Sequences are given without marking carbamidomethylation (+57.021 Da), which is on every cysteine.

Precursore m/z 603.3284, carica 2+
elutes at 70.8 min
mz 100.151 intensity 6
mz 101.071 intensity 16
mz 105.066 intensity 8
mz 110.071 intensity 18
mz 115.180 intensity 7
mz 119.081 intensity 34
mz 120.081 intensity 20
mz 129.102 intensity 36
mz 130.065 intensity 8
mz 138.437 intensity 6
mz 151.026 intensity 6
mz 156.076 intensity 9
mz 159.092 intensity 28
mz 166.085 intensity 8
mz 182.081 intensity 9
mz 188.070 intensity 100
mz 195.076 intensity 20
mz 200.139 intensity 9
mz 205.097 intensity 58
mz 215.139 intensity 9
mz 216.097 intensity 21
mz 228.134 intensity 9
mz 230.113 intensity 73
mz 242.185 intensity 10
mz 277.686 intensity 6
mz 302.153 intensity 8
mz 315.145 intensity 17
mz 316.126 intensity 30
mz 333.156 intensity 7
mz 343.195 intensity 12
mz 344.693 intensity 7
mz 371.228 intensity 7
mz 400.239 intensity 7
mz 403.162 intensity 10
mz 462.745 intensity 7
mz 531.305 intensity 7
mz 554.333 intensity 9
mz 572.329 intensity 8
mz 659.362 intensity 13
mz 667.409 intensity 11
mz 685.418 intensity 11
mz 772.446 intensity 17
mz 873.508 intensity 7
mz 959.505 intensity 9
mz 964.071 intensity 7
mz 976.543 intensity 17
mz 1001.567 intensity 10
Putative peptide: TQLKTITSQW (prob. 0.99)
Elemental formula: C54H88N14O17
Error: -2.4 ppm
Share of listed intensity explained: 43%
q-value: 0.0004
Species: Homo sapiens
Neutral mass: 1204.642 Da
Residues whose order the peaks leave open: T1-Q2, K4-T5, T7-S8
Annotated peaks: 230.113 (b(2)) | 205.097 (y(1)) | 316.126 (y(2)-NH3) | 159.092 (W immonium) | 315.145 (y(2)-H2O) | 976.543 (y(8)) | 101.071 (Q immonium) | 343.195 (b(3)) | 667.409 (b(6)-H2O) | 685.418 (b(6)) | 1001.567 (b(9)) | 403.162 (y(3)-NH3) | 554.333 (b(5)-H2O) | 959.505 (y(8)-NH3) | 572.329 (b(5)) | 333.156 (y(2)) | 873.508 (b(8))

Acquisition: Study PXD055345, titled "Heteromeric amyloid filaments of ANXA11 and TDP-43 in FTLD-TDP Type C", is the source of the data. The sample derives from Homo sapiens. Conditions of this sample: material: prefrontal cortex, sarkosyl-insoluble filament extract; clinical group: FTLD-TDP type C; extract: sarkosyl-insoluble, chymotrypsin digest; fraction: 5. The peptides result from digestion with chymotrypsin. Spectra were recorded on Q Exactive Plus using HCD fragmentation.